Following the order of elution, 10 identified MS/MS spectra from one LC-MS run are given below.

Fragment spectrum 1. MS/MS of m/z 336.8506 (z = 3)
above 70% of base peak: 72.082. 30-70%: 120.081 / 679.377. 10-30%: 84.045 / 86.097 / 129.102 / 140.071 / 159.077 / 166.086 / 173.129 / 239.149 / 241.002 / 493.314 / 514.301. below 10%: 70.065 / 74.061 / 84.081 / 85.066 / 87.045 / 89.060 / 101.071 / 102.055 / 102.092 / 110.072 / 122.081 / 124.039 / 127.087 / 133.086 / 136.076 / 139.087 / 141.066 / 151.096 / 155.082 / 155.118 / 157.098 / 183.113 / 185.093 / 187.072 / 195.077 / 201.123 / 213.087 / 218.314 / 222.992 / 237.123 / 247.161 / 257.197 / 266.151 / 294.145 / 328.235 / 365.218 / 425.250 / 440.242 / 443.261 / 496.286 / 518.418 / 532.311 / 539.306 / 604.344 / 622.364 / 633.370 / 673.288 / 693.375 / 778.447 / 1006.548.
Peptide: ETVGEKKAF
Conf.: near certain
Other contenders: none found
Mods: none; Elemental formula: C45H73N11O15; Monoisotopic mass: 1007.5288 Da; Precursor mass error: +1.2 ppm; Explained intensity: 68%
Peak annotations:
  72.082 imm(V)
  74.061 imm(T)
  84.045 imm(E-H2O)
  84.081 imm(K-NH3)
  102.055 a1
  120.081 imm(F)
  129.102 int VG-CO
  157.098 int VG
  159.077 int GE-CO
  166.086 y1
  173.129 int TV-CO
  183.113 y3(2+)
  187.072 int GE
  201.123 int TV
  213.087 b2-H2O
  237.123 y2
  247.161 y4(2+)
  257.197 int KK
  328.235 int KKA
  365.218 y3
  443.261 int GEKK
  493.314 y4
  604.344 y5-H2O
  679.377 y6
  778.447 y7

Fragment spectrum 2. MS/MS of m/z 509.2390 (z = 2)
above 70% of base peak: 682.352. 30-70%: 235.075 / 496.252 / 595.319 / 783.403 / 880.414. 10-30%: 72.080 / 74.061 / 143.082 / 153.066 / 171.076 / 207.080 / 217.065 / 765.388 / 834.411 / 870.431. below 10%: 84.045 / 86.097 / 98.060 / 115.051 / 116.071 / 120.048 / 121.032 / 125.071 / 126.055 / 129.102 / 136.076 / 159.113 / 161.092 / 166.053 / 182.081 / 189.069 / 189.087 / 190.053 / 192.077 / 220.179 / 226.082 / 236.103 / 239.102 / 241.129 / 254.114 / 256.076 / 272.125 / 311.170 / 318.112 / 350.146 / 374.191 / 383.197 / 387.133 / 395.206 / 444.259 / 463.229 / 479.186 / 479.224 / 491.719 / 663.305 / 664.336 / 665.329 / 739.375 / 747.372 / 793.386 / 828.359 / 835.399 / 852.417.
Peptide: M(ox)STSVTRGY
Conf.: near certain
Other contenders: none found
Mods: oxidation on M1; Elemental formula: C41H68N12O16S; Monoisotopic mass: 1016.4597 Da; Precursor mass error: +3.7 ppm; Explained intensity: 73%
Peak annotations:
  72.080 imm(V)
  74.061 imm(T)
  120.048 a1
  136.076 imm(Y)
  161.092 int ST-CO
  171.076 b2-CH4SO
  182.081 y1
  189.087 int ST
  207.080 a2
  217.065 b2-H2O
  235.075 b2
  239.102 y2
  272.125 b3-CH4SO
  318.112 b3-H2O
  383.197 y7-H2O(2+)
  395.206 y3
  444.259 int SVTR
  479.224 y4-NH3
  496.252 y4
  595.319 y5
  664.336 y6-H2O
  665.329 y6-NH3
  682.352 y6
  765.388 y7-H2O
  783.403 y7
  852.417 y8-H2O
  870.431 y8

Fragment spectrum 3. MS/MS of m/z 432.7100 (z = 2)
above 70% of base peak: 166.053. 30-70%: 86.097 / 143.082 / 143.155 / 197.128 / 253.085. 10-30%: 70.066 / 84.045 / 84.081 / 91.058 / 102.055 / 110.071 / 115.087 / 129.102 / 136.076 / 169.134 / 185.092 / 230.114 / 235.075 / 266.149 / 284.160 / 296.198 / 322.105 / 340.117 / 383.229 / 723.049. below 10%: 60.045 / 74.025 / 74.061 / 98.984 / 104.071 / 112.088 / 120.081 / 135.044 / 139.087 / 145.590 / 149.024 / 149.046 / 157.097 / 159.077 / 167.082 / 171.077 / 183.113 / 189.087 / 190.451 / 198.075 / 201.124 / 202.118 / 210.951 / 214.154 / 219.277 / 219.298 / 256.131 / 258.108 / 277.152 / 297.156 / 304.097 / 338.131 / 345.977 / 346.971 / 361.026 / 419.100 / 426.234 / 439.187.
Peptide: AASPVVSSM(ox)
Conf.: near certain
Other contenders: none found
Mods: oxidation on M9; Elemental formula: C35H61N9O14S; Monoisotopic mass: 863.4059 Da; Precursor mass error: -0.5 ppm; Explained intensity: 50%
Peak annotations:
  60.045 imm(S)
  70.066 imm(P)
  102.055 y1-CH4SO
  115.087 a2
  143.082 b2
  166.053 y1
  189.087 y2-CH4SO
  202.118 a3
  230.114 b3
  235.075 y2-H2O
  253.085 y2
  256.131 int ASP
  266.149 int SPV-H2O
  284.160 int SPV
  296.198 int PVV
  322.105 y3-H2O
  340.117 y3
  383.229 int SPVV
  426.234 b5
  439.187 y4

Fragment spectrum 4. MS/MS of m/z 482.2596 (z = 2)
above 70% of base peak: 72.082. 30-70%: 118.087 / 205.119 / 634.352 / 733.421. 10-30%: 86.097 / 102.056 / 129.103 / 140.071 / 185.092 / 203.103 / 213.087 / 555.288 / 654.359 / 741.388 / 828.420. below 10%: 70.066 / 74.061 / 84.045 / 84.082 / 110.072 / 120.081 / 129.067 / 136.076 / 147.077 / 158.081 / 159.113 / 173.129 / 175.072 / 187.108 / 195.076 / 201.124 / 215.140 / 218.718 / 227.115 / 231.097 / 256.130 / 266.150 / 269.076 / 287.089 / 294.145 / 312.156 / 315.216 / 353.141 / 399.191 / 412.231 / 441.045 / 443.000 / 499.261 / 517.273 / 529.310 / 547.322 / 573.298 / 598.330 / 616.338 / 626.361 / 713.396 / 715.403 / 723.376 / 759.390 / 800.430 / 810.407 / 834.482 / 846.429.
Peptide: ETVSRVSSV
Conf.: near certain
Other contenders: none found
Mods: none; Elemental formula: C39H70N12O16; Monoisotopic mass: 962.5033 Da; Precursor mass error: +1.4 ppm; Explained intensity: 72%
Peak annotations:
  72.082 imm(V)
  74.061 imm(T)
  84.045 imm(E-H2O)
  102.056 a1
  118.087 y1
  147.077 int SS-CO
  173.129 int TV-CO
  175.072 int SS
  187.108 y2-H2O
  201.124 int TV
  203.103 a2
  205.119 y2
  213.087 b2-H2O
  231.097 b2
  312.156 b3-H2O
  399.191 b4-H2O
  529.310 y5-H2O
  547.322 y5
  555.288 b5-H2O
  573.298 b5
  616.338 y6-H2O
  634.352 y6
  654.359 b6-H2O
  715.403 y7-H2O
  733.421 y7
  741.388 b7-H2O
  759.390 b7
  828.420 b8-H2O
  846.429 b8

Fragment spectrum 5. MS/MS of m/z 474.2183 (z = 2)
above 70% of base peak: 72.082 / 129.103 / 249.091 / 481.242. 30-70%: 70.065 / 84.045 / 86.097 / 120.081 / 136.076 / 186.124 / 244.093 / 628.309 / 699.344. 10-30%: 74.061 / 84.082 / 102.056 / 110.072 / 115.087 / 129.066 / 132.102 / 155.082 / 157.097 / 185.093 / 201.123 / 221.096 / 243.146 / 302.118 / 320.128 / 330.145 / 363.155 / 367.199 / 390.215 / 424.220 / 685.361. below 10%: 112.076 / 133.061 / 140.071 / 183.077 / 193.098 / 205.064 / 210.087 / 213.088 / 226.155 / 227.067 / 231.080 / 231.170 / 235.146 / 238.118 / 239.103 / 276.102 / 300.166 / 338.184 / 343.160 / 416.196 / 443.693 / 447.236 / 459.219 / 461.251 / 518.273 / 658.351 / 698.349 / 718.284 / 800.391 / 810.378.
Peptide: M(ox)TAFGGKGY
Conf.: near certain
Other contenders: none found
Mods: oxidation on M1; Elemental formula: C42H62N10O13S; Monoisotopic mass: 946.4219 Da; Precursor mass error: +0.2 ppm; Explained intensity: 45%
Peak annotations:
  74.061 imm(T)
  84.082 imm(K-NH3)
  120.081 imm(F)
  136.076 imm(Y)
  185.093 b2-CH4SO
  221.096 a2
  231.080 b2-H2O
  239.103 y2
  243.146 int GGK
  249.091 b2
  300.166 int GGKG
  302.118 b3-H2O
  320.128 b3
  367.199 y3
  390.215 int FGGK
  424.220 y4
  481.242 y5
  628.309 y6
  699.344 y7
  800.391 y8

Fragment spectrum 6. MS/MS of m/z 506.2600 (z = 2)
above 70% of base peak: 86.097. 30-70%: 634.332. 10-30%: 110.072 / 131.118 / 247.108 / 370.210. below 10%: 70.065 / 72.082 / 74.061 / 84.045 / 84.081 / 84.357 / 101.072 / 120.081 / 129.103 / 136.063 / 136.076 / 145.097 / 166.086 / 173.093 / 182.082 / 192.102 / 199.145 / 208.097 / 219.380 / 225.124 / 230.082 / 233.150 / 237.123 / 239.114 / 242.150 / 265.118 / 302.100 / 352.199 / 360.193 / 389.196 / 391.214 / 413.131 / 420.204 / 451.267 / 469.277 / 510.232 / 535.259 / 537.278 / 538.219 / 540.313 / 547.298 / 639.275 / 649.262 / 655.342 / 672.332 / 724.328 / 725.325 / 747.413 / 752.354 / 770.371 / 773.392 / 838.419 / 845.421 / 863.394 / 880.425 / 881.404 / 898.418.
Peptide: IQDDAVHTL
Conf.: near certain
Other contenders: none found
Mods: none; Elemental formula: C43H70N12O16; Monoisotopic mass: 1010.5033 Da; Precursor mass error: +2.1 ppm; Explained intensity: 53%
Peak annotations:
  72.082 imm(V)
  74.061 imm(T)
  84.045 imm(Q-NH3)
  86.097 imm(L/I)
  101.072 imm(Q)
  110.072 imm(H)
  225.124 b2-NH3
  233.150 y2
  239.114 int HT
  242.150 b2
  302.100 int DDA
  352.199 y3-H2O
  370.210 y3
  451.267 y4-H2O
  469.277 y4
  540.313 y5
  655.342 y6
  752.354 y7-H2O
  770.371 y7
  863.394 b8-NH3
  880.425 b8
  881.404 y8-NH3
  898.418 y8

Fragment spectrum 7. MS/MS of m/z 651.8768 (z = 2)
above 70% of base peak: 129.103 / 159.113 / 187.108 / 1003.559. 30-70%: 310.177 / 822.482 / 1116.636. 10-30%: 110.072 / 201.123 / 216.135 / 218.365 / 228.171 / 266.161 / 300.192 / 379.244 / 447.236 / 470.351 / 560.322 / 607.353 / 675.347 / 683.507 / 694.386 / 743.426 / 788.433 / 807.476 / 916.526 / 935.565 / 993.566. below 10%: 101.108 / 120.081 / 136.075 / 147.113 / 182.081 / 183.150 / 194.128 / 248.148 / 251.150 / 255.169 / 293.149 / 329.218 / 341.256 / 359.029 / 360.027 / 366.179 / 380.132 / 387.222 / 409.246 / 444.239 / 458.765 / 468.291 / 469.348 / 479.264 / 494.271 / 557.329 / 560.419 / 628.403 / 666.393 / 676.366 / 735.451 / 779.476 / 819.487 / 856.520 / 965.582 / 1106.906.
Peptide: SVISKIDLHKY
Conf.: near certain
Other contenders: none found
Mods: none; Elemental formula: C60H99N15O17; Monoisotopic mass: 1301.7343 Da; Precursor mass error: +3.6 ppm; Explained intensity: 66%
Peak annotations:
  101.108 imm(K)
  110.072 imm(H)
  136.075 imm(Y)
  159.113 a2
  182.081 y1
  187.108 b2
  201.123 int IS
  216.135 int SK
  251.150 int LH
  266.161 int HK
  293.149 y2-NH3
  300.192 b3
  310.177 y2
  329.218 int ISK
  366.179 int DLH
  379.244 int LHK
  387.222 b4
  447.236 y3
  458.765 y7(2+)
  479.264 int IDLH
  494.271 int DLHK
  560.322 y4
  628.403 b6
  675.347 y5
  743.426 b7
  788.433 y6
  856.520 b8
  916.526 y7
  965.582 a9
  993.566 b9
  1003.559 y8
  1116.636 y9

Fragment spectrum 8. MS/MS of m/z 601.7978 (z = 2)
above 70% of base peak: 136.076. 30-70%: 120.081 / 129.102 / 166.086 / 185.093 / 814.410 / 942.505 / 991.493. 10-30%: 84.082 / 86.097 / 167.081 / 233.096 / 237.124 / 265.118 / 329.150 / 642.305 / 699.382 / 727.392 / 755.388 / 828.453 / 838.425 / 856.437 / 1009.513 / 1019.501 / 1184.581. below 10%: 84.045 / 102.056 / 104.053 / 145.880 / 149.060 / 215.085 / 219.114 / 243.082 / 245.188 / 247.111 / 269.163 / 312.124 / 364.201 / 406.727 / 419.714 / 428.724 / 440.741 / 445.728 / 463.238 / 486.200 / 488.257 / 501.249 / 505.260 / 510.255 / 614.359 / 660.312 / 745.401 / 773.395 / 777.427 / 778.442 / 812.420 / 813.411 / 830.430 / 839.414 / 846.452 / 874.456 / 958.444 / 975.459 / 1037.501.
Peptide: EMKDRITYF
Conf.: near certain
Other contenders: none found
Mods: none; Elemental formula: C54H83N13O16S; Monoisotopic mass: 1201.5801 Da; Precursor mass error: +0.7 ppm; Explained intensity: 67%
Peak annotations:
  84.045 imm(E-H2O)
  84.082 imm(K-NH3)
  86.097 imm(L/I)
  102.056 a1
  104.053 imm(M)
  120.081 imm(F)
  136.076 imm(Y)
  166.086 y1
  233.096 a2
  237.124 int TY-CO
  243.082 b2-H2O
  265.118 int TY
  329.150 y2
  428.724 b7-H2O(2+)
  463.238 y7-NH3(2+)
  486.200 b4-H2O
  510.255 b8-H2O(2+)
  642.305 b5-H2O
  660.312 b5
  699.382 y5
  745.401 a6
  755.388 b6-H2O
  773.395 b6
  814.410 y6
  846.452 a7
  856.437 b7-H2O
  874.456 b7
  942.505 y7
  1009.513 a8
  1019.501 b8-H2O
  1037.501 b8

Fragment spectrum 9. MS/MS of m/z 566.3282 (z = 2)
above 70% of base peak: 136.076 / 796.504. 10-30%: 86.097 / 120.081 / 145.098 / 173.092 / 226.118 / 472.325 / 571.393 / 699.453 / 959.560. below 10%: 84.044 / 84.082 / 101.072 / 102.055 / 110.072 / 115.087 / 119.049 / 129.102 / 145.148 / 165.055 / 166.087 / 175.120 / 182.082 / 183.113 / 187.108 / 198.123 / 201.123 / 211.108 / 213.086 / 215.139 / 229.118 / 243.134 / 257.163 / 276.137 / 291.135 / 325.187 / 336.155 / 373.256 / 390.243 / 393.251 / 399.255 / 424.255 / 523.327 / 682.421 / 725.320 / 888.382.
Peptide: TAYPQVVVVR
Conf.: near certain
Other contenders: none found
Mods: none; Elemental formula: C52H86N14O14; Monoisotopic mass: 1130.6448 Da; Precursor mass error: -2.6 ppm; Explained intensity: 77%
Peak annotations:
  84.044 imm(Q-NH3)
  101.072 imm(Q)
  136.076 imm(Y)
  145.098 a2
  173.092 b2
  175.120 y1
  198.123 int PQ-CO
  226.118 int PQ
  257.163 y2-NH3
  325.187 int PQV
  336.155 b3
  373.256 y3
  390.243 y7-NH3(2+)
  424.255 int PQVV
  472.325 y4
  523.327 int PQVVV
  571.393 y5
  682.421 y6-NH3
  699.453 y6
  796.504 y7
  959.560 y8

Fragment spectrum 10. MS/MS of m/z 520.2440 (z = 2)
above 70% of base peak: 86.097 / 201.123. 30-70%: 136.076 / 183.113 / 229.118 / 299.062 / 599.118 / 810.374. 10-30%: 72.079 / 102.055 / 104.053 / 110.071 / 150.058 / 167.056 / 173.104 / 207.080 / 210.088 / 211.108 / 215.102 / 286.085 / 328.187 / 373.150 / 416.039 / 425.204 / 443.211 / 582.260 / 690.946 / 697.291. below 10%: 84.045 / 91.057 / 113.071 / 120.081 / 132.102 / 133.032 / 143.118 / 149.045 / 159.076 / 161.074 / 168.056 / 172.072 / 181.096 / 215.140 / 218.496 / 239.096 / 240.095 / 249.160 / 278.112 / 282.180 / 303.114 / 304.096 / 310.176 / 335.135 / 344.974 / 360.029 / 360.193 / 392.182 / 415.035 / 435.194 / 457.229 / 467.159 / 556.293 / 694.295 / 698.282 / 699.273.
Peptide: EVVDLYNGM
Conf.: near certain
Other contenders: none found
Mods: none; Elemental formula: C45H70N10O16S; Monoisotopic mass: 1038.4692 Da; Precursor mass error: +4.1 ppm; Explained intensity: 49%
Peak annotations:
  84.045 imm(E-H2O)
  86.097 imm(L/I)
  102.055 a1
  104.053 imm(M)
  136.076 imm(Y)
  150.058 y1
  172.072 int NG
  201.123 a2
  207.080 y2
  211.108 b2-H2O
  215.102 int VD
  229.118 b2
  278.112 int YN
  303.114 y3-H2O
  304.096 y3-NH3
  310.176 b3-H2O
  328.187 b3
  335.135 int YNG
  392.182 int DLY
  425.204 b4-H2O
  443.211 b4
  467.159 y4-NH3
  556.293 b5

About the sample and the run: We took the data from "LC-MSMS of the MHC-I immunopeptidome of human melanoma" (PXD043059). Sample species: Homo sapiens. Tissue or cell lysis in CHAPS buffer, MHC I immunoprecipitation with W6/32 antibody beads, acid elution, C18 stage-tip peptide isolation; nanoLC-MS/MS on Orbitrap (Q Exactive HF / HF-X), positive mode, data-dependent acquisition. Conditions of this sample: extract: MHC class I immunoprecipitated peptides. Sample preparation did not include digestion with a protease.